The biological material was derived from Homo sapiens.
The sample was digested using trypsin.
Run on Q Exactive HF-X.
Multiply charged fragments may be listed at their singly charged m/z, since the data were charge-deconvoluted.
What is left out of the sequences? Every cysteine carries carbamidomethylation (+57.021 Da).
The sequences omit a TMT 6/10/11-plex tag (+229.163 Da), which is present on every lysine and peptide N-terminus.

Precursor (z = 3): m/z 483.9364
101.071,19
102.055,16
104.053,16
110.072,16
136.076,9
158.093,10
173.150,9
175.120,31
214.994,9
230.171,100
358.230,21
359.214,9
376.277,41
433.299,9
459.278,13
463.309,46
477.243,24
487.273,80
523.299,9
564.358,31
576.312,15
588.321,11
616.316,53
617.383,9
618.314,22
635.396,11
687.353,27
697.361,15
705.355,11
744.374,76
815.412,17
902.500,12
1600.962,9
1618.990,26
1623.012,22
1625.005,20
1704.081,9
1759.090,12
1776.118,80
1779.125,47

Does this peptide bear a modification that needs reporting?
None to report.

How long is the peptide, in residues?
It has 11 residues.

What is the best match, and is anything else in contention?
EAGEAGAATSK (99%)

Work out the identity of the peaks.
376.277 y1 | 463.309 y2 | 564.358 y3 | 635.396 y4 | 359.214 b1 | 487.273 b3 | 616.316 b4 | 687.353 b5 | 744.374 b6 | 815.412 b7 | 617.383 y4-H2O | 459.278 a3 | 588.321 a4 | 102.055 imm. E | 230.171 tag ion

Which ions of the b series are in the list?
b1, b3, b4, b5, b6 and b7.

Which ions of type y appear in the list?
y1, y2, y3 and y4.

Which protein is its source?
Splicing factor ESS-2 homolog (ESS2, Q96DF8), residues 24 to 34.